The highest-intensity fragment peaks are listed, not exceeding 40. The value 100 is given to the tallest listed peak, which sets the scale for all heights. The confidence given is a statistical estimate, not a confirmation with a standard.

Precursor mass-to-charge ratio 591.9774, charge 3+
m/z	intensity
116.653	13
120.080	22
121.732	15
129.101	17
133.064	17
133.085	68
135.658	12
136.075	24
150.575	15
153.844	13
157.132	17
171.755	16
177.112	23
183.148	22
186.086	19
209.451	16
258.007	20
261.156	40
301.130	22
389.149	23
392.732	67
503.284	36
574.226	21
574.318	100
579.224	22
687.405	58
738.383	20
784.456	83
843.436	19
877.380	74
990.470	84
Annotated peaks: 129.101 is y1-H2O | 136.075 is imm Y | 186.086 is b2 | 261.156 is y2 | 301.130 is internal YH | 392.732 is y7++ | 503.284 is y4 | 574.318 is y5 | 579.224 is internal YHYD | 687.405 is y6 | 738.383 is y12++ | 784.456 is y7 | 843.436 is y14-NH3++ | 877.380 is b7 | 990.470 is b8
Best candidate: ANLYHYDLPLALENK (99%)
Modifications: none | Elemental formula: C82H124N20O24 | Monoisotopic mass: 1772.9097 Da | Matched intensity: 67% | Bonds covered: 8 of 14 | Specificity: one end was not made by the enzyme

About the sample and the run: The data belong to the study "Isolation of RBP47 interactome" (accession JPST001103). Sample organism: Arabidopsis thaliana. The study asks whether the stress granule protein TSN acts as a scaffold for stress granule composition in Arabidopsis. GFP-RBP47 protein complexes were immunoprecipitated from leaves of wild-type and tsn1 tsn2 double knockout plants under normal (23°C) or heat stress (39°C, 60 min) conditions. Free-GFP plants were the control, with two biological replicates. Sample conditions: material: leaf; extract: anti-GFP immunoprecipitate, on-bead tryptic digest. Cleavage enzyme: trypsin. Note that the instrument was LTQ Orbitrap.